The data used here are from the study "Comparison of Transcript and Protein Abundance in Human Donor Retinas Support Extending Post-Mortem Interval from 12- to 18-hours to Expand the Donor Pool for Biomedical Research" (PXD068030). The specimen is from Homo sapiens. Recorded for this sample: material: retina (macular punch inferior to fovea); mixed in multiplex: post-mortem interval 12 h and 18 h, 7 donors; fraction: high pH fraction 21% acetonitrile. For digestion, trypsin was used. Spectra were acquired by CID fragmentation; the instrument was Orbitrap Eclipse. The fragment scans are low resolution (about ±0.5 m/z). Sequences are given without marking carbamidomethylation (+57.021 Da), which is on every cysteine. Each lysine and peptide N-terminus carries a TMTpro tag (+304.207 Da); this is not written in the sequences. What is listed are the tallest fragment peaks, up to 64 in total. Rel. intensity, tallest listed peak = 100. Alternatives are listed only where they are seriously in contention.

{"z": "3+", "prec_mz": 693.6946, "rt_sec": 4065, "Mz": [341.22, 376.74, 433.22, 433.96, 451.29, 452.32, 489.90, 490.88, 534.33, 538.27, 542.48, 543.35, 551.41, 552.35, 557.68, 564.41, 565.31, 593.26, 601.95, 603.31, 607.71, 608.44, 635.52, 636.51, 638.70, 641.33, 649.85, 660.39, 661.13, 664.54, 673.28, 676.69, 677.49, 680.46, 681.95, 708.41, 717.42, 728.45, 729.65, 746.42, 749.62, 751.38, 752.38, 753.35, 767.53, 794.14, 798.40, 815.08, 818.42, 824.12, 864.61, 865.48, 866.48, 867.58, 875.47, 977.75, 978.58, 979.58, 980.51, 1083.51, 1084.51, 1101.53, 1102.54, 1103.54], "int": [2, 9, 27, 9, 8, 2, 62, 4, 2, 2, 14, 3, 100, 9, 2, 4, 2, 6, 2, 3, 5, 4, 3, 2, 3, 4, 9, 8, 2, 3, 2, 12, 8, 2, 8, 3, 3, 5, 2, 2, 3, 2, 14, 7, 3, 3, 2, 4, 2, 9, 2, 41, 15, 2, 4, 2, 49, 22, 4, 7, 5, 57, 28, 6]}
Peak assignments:
  433.22 y3 +EER
  603.31 y5 +GI
  717.42 y6 +N
  818.42 y7 +T
  875.47 y8 +G
  1101.53 y10 +PE
  551.41 y10(2+)
  664.54 y12(2+) +LI
  534.33 b2 +DN
  752.38 b4 +FA
  376.74 b4(2+)
  865.48 b5 +L
  978.58 b6 +I
  489.90 b6(2+)
  681.95 b10(2+)
  767.53 b12(2+) +NG
  824.12 b13(2+) +I
  1083.51 y10-H2O
  542.48 y10-H2O(2+)
  753.35 b4 13C
  866.48 b5 13C
  979.58 b6 13C
  1102.54 y10 13C
Peptide candidates:
1) DNFALIPEGTNGIEER, probability 0.99
Calculated monoisotopic mass: 2078.0605 Da
Mass error: +0.7 ppm
Intensity explained: 75%
Bonds covered: 10 of 15
Taxon: Homo sapiens
Neutral mass: 2078.062 Da
Order taken from the database: D1-N2, F3-A4, P7-E8, E14-R16